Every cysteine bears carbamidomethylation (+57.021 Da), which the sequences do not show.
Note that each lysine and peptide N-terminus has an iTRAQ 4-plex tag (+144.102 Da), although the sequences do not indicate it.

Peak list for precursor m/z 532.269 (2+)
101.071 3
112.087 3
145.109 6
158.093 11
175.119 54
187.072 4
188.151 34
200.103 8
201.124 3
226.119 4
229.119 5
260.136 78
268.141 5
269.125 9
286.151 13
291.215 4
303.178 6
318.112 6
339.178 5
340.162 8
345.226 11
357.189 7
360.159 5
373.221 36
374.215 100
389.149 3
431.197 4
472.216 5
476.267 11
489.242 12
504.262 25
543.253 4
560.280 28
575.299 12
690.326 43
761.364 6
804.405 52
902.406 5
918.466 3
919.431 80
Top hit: DLMADAQR
Confidence in the match: 0.99
Theoretical neutral mass: 1062.5250 Da
Backbone bonds with an ion: 7 of 7
Protein: Arylsulfatase A (Arsa, P50428)
Location: 206-213
Protein's organism: Mus musculus
Precursor neutral mass: 1062.523 Da
Assigned peaks:
m/z 374.215: y3
m/z 260.136: b1
m/z 175.119: y1
m/z 804.405: y7
m/z 690.326: b5
m/z 373.221: b2
m/z 560.280: y5
m/z 504.262: b3
m/z 286.151: y2-NH3
m/z 575.299: b4
m/z 489.242: y4
m/z 158.093: y1-NH3
m/z 476.267: a3
m/z 345.226: a2
m/z 200.103: int AQ
m/z 357.189: y3-NH3
m/z 145.109: whole tag
m/z 318.112: int MAD
m/z 761.364: b6
m/z 303.178: y2
m/z 472.216: y4-NH3
m/z 187.072: int AD
m/z 431.197: int LMAD
m/z 543.253: y5-NH3
m/z 112.087: imm. R-NH3
m/z 389.149: int MADA
m/z 101.071: imm. Q

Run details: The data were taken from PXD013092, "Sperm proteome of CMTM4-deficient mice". Source organism: Mus musculus. The sample was digested using trypsin. Instrument of acquisition: Q Exactive.